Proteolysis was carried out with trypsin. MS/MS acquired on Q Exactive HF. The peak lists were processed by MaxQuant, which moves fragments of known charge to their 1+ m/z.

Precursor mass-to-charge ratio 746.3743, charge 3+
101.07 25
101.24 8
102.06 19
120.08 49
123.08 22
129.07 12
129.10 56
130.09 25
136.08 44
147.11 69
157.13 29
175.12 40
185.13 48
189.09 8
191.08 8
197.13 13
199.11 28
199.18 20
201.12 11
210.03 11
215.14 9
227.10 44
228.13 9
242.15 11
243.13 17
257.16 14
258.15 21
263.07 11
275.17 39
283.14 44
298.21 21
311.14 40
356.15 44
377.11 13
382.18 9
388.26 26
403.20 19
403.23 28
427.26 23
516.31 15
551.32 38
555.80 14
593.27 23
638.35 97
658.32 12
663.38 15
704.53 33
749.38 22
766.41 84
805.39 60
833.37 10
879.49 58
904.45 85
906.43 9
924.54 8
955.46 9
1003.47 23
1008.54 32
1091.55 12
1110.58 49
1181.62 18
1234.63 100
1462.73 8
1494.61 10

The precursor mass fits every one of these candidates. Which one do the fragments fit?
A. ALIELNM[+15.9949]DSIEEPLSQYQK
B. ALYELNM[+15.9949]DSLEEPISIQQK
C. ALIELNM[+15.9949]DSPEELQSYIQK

ALIELNM[+15.9949]DSPEELQSYIQK, candidate C. Matches (b and y ions) = 8 for A, 5 for B and 13 for C.

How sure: firm
Fragment assignments: 101.07: Imm-Q, 102.06: Imm-E, 129.10: y1-H2O, 130.09: y1-NH3, 136.08: Imm-Y, 147.11: y1, 157.13: a2, 185.13: b2, 199.11: internal-PE-CO, 215.14: internal-IE-CO, 227.10: internal-PE, 228.13: internal-LN, 242.15: internal-LQ, 243.13: internal-IE, 257.16: y2-H2O, 258.15: y2-NH3, 263.07: internal-M[+15.9949]D, 275.17: y2, 298.21: b3, 356.15: internal-PEE, 377.11: internal-NM[+15.9949]D, 388.26: y3, 427.26: b4, 551.32: y4, 638.35: y5, 749.38: y6-NH3, 766.41: y6, 879.49: y7, 1003.47: b9, 1008.54: y8, 1234.63: y10